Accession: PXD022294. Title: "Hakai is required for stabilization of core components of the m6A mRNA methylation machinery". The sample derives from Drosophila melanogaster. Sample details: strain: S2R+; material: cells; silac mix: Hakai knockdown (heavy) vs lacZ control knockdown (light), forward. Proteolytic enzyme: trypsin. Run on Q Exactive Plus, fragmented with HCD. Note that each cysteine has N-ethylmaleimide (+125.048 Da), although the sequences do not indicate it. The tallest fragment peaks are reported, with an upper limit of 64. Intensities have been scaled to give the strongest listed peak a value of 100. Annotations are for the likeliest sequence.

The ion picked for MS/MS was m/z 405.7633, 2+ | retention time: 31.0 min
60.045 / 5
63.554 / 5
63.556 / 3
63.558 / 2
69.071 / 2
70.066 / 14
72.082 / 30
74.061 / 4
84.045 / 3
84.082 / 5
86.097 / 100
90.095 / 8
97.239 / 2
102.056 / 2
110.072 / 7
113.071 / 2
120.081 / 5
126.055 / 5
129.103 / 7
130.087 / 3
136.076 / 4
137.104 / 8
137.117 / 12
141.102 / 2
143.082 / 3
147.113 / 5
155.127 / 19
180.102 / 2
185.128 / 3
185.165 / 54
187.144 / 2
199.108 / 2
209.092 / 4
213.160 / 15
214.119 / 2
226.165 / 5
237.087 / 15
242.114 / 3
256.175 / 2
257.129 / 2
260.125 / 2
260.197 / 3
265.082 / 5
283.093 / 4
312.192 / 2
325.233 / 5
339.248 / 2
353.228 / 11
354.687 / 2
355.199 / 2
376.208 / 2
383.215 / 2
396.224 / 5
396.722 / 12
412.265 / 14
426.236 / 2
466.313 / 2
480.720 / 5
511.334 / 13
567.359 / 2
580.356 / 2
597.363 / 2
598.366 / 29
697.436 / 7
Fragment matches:
V immonium	72.082
T immonium	74.061
L/I immonium	86.097
y1-H2O+	137.117
y1+	155.127
int. IA	185.128
a2+	185.165
b2+	213.160
y2+	226.165
int. GTT-H2O	242.114
int. GTT	260.125
y3+	339.248
y6-H2O+	580.356
y6+	598.366
y7+	697.436
Likeliest peptide: IVGTTIAK(+8.01)
Match probability: 0.98
Modified residues: a heavy SILAC label on K8
Monoisotopic mass: 809.5102 Da
Error: +2.3 ppm
Backbone bonds with an ion: 5 of 7
Species: Drosophila melanogaster